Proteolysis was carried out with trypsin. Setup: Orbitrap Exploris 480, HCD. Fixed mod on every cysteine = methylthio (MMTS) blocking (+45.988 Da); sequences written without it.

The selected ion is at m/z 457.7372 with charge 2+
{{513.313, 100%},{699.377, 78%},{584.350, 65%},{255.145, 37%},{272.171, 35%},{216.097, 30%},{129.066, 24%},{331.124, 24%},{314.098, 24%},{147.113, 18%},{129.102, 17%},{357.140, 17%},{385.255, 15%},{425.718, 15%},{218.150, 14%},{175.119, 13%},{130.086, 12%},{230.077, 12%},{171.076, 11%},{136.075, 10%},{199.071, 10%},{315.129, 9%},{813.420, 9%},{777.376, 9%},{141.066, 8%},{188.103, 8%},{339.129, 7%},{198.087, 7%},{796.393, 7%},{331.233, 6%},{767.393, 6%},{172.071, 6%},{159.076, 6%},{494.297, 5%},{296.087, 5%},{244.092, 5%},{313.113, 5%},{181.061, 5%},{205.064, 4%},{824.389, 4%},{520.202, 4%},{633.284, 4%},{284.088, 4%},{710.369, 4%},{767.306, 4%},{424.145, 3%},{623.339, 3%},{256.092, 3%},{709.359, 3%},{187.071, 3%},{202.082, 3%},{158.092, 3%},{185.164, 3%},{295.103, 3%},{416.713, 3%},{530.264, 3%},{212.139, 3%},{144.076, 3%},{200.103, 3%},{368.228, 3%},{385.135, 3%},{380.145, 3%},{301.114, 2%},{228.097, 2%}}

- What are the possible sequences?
  TNDAGAIPR (prob. 99%)

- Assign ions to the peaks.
  513.31 → y5
699.38 → y7
584.35 → y6
255.15 → y2-NH3
272.17 → y2
216.10 → b2
129.07 → int(AG)
331.12 → b3
314.10 → b3-NH3
385.26 → y3
175.12 → y1
230.08 → int(ND)
199.07 → b2-NH3
315.13 → int(DAGA)
813.42 → y8
188.10 → a2
198.09 → b2-H2O
796.39 → y8-NH3
159.08 → int(DA-CO)
244.09 → int(DAG)
313.11 → b3-H2O
187.07 → int(DA)
202.08 → int(ND-CO)
158.09 → y1-NH3
200.10 → int(AGA)
368.23 → y3-NH3
385.14 → b4-NH3
301.11 → int(NDA)

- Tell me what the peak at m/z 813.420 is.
  m/z: 813.420 | Ion: y8 | Description: the last 8 residues (NDAGAIPR), charge 1+

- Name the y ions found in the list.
  y1, y2, y3, y5, y6, y7 and y8.

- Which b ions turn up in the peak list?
  b2 and b3.

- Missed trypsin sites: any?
  It has none.